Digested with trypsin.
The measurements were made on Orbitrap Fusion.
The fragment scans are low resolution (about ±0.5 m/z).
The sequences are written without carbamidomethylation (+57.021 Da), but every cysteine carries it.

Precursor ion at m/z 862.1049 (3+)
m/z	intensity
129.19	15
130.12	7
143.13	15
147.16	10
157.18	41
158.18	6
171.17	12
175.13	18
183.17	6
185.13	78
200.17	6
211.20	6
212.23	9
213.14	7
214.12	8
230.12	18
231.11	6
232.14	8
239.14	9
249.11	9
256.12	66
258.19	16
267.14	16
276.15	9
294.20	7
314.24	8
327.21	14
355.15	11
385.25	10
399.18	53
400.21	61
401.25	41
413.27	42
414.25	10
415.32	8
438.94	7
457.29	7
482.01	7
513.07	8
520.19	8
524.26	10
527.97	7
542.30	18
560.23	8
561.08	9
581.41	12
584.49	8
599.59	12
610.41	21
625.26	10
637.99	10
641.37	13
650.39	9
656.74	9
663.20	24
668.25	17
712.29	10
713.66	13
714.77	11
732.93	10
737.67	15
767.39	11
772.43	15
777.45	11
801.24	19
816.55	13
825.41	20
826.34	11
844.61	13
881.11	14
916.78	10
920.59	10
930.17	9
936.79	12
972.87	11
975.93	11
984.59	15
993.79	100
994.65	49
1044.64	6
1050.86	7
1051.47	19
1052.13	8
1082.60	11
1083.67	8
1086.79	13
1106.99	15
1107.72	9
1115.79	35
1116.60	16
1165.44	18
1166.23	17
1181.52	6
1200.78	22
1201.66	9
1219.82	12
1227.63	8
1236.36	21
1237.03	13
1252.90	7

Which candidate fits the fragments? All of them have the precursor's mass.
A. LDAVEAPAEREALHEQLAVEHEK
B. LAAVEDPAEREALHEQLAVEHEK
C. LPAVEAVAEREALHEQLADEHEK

Option B.

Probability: 0.99
Marked peaks:
993.79: y_17++
185.13: b_2
256.12: b_3
413.27: y_3
157.18: a_2
1115.79: y_19++
1200.78: y_21++
1236.36: y_22++
610.41: y_10++
825.41: y_7
542.30: y_4
258.19: y_2-H2O
327.21: a_4
641.37: y_5
816.55: b_15++
1086.79: b_20++
1219.82: b_22++
826.34: y_7 iso1
355.15: b_4
767.39: b_8
1082.60: y_9
147.16: y_1
712.29: y_6
414.25: y_3 iso1
524.26: y_4-H2O
276.15: y_2
1083.67: y_9 iso1
1181.52: b_11